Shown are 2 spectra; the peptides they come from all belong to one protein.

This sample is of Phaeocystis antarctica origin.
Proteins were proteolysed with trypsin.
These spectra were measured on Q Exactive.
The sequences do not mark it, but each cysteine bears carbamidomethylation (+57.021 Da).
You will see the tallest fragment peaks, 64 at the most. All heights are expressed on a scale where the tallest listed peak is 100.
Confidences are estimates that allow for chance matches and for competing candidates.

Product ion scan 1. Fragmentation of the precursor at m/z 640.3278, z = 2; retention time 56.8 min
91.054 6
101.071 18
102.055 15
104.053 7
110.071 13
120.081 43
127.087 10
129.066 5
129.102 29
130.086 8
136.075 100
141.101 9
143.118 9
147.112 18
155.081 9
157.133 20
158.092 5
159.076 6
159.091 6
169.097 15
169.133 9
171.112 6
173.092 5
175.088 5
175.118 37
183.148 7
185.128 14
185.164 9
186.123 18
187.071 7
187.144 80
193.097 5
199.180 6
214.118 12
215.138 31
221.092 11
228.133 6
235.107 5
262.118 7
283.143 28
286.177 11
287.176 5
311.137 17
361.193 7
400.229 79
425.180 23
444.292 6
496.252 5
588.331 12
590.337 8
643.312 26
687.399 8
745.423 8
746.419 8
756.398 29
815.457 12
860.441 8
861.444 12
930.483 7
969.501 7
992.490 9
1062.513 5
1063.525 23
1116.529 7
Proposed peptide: YFNVIGADPAGR
Match confidence: 90%
Fragment matches:
mz,ion
120.08,F immonium
136.08,Y immonium
158.09,y1-17
175.12,y1
283.14,a2
311.14,b2
400.23,y4
425.18,b3
643.31,y7
756.40,y8
969.50,y10

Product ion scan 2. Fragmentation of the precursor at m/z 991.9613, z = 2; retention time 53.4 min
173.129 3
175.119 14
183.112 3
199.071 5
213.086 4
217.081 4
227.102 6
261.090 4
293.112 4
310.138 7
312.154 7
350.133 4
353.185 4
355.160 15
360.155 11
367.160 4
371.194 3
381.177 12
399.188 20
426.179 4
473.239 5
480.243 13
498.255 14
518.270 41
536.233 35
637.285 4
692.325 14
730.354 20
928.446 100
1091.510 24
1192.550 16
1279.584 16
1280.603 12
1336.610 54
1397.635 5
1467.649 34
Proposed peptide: ESLSVMGSTYPTPDGSAQR
Match confidence: 99%
Fragment matches:
mz,ion
175.12,y1
199.07,b2-18
213.09,int PD
217.08,b2
312.15,b3-18
399.19,b4-18
498.26,b5-18
518.27,y5
730.35,y7
928.45,y9
1091.51,y10
1192.55,y11
1279.58,y12
1336.61,y13
1467.65,y14

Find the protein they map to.
NAD(P)-binding domain-containing protein (PANT1444_LOCUS4143, A0A7S0E5F8).

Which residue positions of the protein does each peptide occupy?
YFNVIGADPAGR (267-278), ESLSVMGSTYPTPDGSAQR (309-327).

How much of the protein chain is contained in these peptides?
Of the 1229 residues in the protein, the peptides cover 31, or 3%.